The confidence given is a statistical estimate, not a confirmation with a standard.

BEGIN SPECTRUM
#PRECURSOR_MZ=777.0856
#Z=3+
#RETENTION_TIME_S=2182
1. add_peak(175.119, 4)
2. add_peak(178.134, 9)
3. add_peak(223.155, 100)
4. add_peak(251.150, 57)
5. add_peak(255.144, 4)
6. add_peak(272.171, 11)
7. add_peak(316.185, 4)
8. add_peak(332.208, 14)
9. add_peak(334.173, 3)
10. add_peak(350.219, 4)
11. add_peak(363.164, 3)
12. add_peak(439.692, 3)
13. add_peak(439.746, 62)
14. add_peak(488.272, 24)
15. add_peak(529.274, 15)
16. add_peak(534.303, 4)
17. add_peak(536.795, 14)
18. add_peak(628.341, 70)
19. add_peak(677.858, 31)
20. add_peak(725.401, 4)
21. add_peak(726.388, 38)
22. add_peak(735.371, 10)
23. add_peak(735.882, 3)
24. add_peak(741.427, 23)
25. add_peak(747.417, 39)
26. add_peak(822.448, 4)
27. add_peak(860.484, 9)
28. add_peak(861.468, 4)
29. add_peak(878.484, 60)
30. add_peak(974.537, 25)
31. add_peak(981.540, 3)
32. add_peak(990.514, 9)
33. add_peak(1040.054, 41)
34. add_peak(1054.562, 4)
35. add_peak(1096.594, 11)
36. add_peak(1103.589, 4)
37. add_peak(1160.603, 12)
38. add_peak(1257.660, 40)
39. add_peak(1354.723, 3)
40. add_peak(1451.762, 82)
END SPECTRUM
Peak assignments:
  223.155 a2
  1451.762 y15
  439.746 b8++
  878.484 b8
  251.150 b2
  1040.054 y21++
  1257.660 y13
  747.417 y7
  726.388 y15++
  677.858 y14++
  974.537 y10
  488.272 b9++
  332.208 b3-H2O
  536.795 b10++
  1160.603 y12
  272.171 y2
  1096.594 y22++
  735.371 b15++
  990.514 y20++
  534.303 y4
  175.119 y1
  861.468 b8-NH3
  350.219 b3
  255.144 y2-NH3
  1103.589 y11
  1354.723 y14
Match: HIVSLRGDPPPGEGGIGGVYVPR (0.99)
PTMs: none
Elemental formula: C104H165N31O30
Monoisotopic mass: 2328.2339 Da
Mass error: +0.5 ppm
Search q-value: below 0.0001
Protein: Methylenetetrahydrofolate reductase (CCNA_02224, A0A0H3C9A8)
Residues: 113-135
Precursor neutral mass: 2328.235 Da
Stretches of unproven order: S4-D8, G17-V19, Y20-V21

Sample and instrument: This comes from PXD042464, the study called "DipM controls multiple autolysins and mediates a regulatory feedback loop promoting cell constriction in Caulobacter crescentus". The sample under study is from Caulobacter vibrioides. Sample conditions: strain: NA1000 derivative; material: cells; extract: anti-FLAG co-immunoprecipitation after formaldehyde crosslinking. Digestion protease: trypsin. The instrument in this experiment was Q Exactive Plus; ions were fragmented by HCD.